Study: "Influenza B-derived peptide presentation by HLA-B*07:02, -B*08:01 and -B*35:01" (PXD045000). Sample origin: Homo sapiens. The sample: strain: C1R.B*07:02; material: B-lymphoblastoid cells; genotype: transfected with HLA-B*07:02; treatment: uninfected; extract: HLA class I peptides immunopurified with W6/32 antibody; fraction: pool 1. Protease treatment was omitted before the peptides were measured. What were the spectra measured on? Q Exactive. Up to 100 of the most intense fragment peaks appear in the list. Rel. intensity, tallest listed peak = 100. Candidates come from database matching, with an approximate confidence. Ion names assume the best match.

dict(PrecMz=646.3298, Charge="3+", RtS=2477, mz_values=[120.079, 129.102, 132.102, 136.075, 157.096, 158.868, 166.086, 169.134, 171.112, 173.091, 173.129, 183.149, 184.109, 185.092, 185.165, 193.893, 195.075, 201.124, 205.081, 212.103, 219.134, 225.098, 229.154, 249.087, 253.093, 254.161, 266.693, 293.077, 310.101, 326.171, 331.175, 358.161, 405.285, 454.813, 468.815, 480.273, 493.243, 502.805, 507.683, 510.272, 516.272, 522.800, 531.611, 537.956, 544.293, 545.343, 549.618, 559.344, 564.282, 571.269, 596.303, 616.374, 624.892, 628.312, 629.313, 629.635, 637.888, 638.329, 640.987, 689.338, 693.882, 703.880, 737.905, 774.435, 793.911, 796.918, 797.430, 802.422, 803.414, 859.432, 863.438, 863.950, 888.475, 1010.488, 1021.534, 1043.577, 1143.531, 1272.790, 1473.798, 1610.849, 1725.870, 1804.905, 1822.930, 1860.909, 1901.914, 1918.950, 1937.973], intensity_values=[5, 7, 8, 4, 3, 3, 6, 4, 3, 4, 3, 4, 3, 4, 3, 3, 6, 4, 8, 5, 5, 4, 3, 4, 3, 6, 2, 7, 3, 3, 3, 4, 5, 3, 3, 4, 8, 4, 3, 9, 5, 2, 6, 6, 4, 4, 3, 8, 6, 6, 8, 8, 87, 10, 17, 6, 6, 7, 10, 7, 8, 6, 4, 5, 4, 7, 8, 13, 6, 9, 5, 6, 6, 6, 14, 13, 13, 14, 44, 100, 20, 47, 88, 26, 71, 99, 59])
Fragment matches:
mz,ion
205.081,y2
516.272,y9²⁺
693.882,y12²⁺
1473.798,y13
1610.849,y14
1725.870,y15
863.438,y15²⁺
1822.930,y16
212.103,b2
802.422,b14²⁺
796.918,y14-H2O²⁺
1804.905,y16-H2O
195.075,b2-NH3
310.101,b3-NH3
793.911,b14-NH3²⁺
184.109,a2
Shortlist: {"NPDHSIIETLRQKAEAD": 0.95}
PTMs: none | Molecular formula: C81H133N25O30 | Monoisotopic mass: 1935.9650 Da | Mass error: +1.3 ppm | Matched intensity: 34% | Backbone bonds with an ion: 8 of 16 | Precursor neutral mass: 1935.968 Da